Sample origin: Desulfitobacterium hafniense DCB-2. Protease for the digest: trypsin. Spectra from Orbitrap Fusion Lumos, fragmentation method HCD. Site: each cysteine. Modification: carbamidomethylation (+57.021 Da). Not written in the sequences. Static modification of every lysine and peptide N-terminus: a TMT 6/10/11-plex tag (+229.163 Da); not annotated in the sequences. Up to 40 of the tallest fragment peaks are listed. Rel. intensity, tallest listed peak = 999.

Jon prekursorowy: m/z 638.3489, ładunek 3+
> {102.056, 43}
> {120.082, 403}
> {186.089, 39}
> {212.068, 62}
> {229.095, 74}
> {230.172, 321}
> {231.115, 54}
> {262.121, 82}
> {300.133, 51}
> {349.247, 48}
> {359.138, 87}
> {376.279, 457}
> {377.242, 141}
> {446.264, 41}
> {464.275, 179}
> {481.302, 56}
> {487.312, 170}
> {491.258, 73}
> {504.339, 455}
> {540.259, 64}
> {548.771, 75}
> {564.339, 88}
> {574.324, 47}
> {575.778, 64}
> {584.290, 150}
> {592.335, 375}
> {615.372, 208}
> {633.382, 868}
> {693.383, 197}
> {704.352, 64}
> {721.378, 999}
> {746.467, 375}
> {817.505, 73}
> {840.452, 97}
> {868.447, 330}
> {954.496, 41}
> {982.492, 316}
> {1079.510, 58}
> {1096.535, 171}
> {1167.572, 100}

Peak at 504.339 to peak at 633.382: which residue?
The gap is 129.043, which matches glutamate (E), residue mass 129.043.

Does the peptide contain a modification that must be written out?
None.

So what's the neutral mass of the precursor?
It is 1912.025 Da, since (m/z − 1.00728) × 3 gives that value.

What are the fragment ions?
y(1) +K 376.279, y(2) +Q 504.339, y(3) +E 633.382, y(4) +I 746.467, y(5) +A 817.505, b(1) +F 377.242, b(2) +S 464.275, b(3) +Q 592.335, b(4) +E 721.378, b(5) +F 868.447, b(6) +N 982.492, b(7) +N 1096.535, b(8) +A 1167.572, y(2)-17 487.312, y(3)-18 615.372, b(2)-18 446.264, b(3)-18 574.324, b(4)-17 704.352, b(7)-17 1079.510, a(1) 349.247, a(3) 564.339, a(4) 693.383, a(5) 840.452, a(6) 954.496, int NA 186.089, int NN 229.095, int FN 262.121, int NNA 300.133, imm(E) 102.056, imm(F) 120.082, cleaved tag 230.172

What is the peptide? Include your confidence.
FSQEFNNAIEQK, 99%

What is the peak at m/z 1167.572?
The peak at m/z 1167.572 belongs to b(8), i.e. the first 8 residues (FSQEFNNA), charge 1+.

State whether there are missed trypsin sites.
Count: 0.

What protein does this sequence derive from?
Band 7 protein (Dhaf_0815, B8FWZ2), residues 184 to 195.

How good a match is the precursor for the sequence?
The deviation from the calculated m/z of 638.3438 is +8.0 ppm.